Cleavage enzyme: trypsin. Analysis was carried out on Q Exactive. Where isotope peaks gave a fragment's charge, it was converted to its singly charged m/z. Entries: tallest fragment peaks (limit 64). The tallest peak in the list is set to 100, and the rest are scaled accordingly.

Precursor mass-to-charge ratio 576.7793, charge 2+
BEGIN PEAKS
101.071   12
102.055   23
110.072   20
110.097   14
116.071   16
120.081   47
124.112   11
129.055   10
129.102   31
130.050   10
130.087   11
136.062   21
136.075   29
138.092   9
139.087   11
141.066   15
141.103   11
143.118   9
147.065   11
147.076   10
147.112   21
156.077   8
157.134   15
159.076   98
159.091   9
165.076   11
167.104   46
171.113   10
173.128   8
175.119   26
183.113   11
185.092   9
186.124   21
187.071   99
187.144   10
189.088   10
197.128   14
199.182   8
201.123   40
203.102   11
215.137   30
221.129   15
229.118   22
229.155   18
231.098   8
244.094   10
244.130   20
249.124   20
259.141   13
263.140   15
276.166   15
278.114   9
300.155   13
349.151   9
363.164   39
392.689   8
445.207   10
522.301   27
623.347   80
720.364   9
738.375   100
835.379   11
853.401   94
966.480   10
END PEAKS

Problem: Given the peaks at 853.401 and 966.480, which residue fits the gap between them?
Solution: The step is 113.079; leucine or isoleucine (L/I) has residue mass 113.084 and matches it.

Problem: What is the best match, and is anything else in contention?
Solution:
* DALDN(+0.98)TFVTR, near certain

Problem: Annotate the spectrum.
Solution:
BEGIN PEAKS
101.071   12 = ?
102.055   23 = ?
110.072   20 = ?
110.097   14 = ?
116.071   16 = ?
120.081   47 = F immonium
124.112   11 = ?
129.055   10 = ?
129.102   31 = ?
130.050   10 = ?
130.087   11 = ?
136.062   21 = ?
136.075   29 = ?
138.092   9 = ?
139.087   11 = ?
141.066   15 = ?
141.103   11 = ?
143.118   9 = ?
147.065   11 = ?
147.076   10 = ?
147.112   21 = ?
156.077   8 = ?
157.134   15 = ?
159.076   98 = a2
159.091   9 = ?
165.076   11 = ?
167.104   46 = ?
171.113   10 = ?
173.128   8 = int VT-CO
175.119   26 = y1
183.113   11 = int VT-H2O
185.092   9 = ?
186.124   21 = ?
187.071   99 = b2
187.144   10 = ?
189.088   10 = ?
197.128   14 = ?
199.182   8 = ?
201.123   40 = int VT
203.102   11 = ?
215.137   30 = ?
221.129   15 = int TF-CO
229.118   22 = int LD
229.155   18 = ?
231.098   8 = ?
244.094   10 = ?
244.130   20 = ?
249.124   20 = int TF
259.141   13 = y2-NH3
263.140   15 = ?
276.166   15 = y2
278.114   9 = ?
300.155   13 = b3
349.151   9 = ?
363.164   39 = ?
392.689   8 = ?
445.207   10 = ?
522.301   27 = y4
623.347   80 = y5
720.364   9 = y6-H2O
738.375   100 = y6
835.379   11 = y7-H2O
853.401   94 = y7
966.480   10 = y8
END PEAKS

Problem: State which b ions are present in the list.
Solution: b2 and b3.

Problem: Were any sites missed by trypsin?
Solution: Missed cleavages: none.

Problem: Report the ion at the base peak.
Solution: m/z 738.375 = y6; the last 6 residues (NTFVTR), charge 1+.

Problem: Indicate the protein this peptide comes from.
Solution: 40S ribosomal protein S4 (DASC09_021130, A0AAV5QIW6, Saccharomycopsis crataegensis), residues 212 to 221.